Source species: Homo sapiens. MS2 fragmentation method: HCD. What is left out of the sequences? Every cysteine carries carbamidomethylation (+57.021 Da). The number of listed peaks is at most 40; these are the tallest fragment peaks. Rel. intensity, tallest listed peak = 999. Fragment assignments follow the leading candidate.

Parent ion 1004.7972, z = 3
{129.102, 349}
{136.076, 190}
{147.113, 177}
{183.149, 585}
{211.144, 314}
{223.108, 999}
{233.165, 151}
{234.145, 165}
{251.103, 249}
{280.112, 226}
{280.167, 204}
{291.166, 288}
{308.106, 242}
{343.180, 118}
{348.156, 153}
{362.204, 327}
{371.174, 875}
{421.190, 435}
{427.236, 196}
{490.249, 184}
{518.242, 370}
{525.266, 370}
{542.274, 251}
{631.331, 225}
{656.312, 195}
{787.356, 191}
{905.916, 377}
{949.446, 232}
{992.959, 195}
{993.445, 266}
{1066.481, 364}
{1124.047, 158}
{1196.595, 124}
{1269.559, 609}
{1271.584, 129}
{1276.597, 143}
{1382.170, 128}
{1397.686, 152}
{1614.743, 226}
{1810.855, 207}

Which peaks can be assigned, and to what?
- y1-H2O, 129.102
- imm. Y, 136.076
- y1, 147.113
- PL-CO internal, 183.149
- PL internal, 211.144
- a2, 223.108
- y2, 234.145
- b2, 251.103
- CF-CO internal, 280.112
- y3, 291.166
- CF internal, 308.106
- b3, 348.156
- y4, 362.204
- PLC internal, 371.174
- LCF internal, 421.190
- PLCF internal, 518.242
- y5, 525.266
- PVGCK internal, 542.274
- PLCFI internal, 631.331
- y6, 656.312
- y7, 787.356
- y16 2+, 905.916
- y17 2+, 949.446
- y18 2+, 992.959
- y19 2+, 1066.481
- y11, 1269.559
- y16, 1810.855

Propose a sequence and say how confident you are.
SYPLCFIFSSPVGCKPEQQMMYAGSK (confidence 99%)

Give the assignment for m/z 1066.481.
The signal at m/z 1066.481 corresponds to y19 2+, namely the last 19 residues (FSSPVGCKPEQQMMYAGSK), charge 2+.

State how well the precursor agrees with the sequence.
The calculated m/z equals 1004.7969; accordingly, the error equals +0.3 ppm.

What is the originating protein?
Glia maturation factor beta (GMFB, P60983), residues 83 to 108; the same sequence is also encoded elsewhere (other genes: 1).

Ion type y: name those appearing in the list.
y1, y2, y3, y4, y5, y6, y7, y11, y16, y17, y18 and y19.